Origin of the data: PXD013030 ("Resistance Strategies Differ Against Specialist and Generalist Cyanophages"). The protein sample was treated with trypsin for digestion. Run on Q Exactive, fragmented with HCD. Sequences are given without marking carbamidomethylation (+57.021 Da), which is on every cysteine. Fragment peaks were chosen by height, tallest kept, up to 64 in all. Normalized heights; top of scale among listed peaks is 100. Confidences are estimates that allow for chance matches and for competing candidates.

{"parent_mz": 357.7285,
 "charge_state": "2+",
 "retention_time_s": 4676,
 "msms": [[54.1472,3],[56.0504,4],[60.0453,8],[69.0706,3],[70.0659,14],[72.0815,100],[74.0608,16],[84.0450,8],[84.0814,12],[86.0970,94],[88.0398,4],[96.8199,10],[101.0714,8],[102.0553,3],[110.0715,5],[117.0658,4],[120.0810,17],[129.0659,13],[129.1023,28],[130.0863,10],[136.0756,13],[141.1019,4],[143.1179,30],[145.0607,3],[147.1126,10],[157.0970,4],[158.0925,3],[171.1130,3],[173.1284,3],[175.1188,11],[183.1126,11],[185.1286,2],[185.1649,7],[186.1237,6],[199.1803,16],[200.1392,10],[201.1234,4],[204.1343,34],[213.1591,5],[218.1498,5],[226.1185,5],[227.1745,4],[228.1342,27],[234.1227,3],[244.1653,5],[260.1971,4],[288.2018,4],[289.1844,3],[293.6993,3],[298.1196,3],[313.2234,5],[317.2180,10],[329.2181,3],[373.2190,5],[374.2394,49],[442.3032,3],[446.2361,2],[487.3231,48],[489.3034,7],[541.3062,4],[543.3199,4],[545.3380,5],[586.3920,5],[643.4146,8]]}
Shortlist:
1. GIGLINK	fairly high
Precursor mass error: -1.6 ppm
Residues whose order the peaks leave open: I5-N6
What each peak is: immonium K-NH3 (84.0814); immonium L/I (86.0970); y1-H2O (129.1023); y1-NH3 (130.0863); a2 (143.1179); y1 (147.1126); b2 (171.1130); a3 (200.1392); b3 (228.1342); y4 2+ (244.1653); y6 2+ (329.2181); y3 (374.2394); y4 (487.3231)